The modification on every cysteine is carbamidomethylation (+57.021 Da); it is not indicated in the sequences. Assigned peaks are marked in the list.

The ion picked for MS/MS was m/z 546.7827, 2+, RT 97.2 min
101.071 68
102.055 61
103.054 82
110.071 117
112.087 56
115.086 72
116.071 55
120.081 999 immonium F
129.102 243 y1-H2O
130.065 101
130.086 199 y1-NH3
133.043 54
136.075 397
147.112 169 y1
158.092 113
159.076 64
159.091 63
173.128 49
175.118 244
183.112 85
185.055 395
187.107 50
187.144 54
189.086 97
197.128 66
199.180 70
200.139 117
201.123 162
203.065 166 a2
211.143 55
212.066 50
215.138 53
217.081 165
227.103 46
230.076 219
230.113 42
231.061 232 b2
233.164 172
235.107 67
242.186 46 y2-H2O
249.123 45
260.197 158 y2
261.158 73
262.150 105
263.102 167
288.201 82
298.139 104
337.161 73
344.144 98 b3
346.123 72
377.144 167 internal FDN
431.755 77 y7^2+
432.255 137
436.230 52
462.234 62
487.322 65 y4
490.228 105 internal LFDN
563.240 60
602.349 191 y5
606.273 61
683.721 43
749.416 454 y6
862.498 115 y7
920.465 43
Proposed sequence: DDLFDNILK (confident)
Formula: C49H77N11O17 | Monoisotopic mass: 1091.5499 Da | Error: +0.9 ppm | Intensity explained: 42% | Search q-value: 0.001 | Protein: Bm9561 (Bm9561, A0A0K0JZQ4) | Residues: 292-300 | Measured neutral mass: 1091.551 Da

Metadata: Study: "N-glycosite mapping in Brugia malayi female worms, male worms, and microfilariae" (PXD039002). Derived from Brugia malayi. Sample conditions: material: microfilariae; time: microfilariae; treatment: PNGase F deglycosylation in 18O water; extract: total tryptic peptides (no enrichment). Peptides were generated by digestion with trypsin. Measured on Q Exactive (HCD).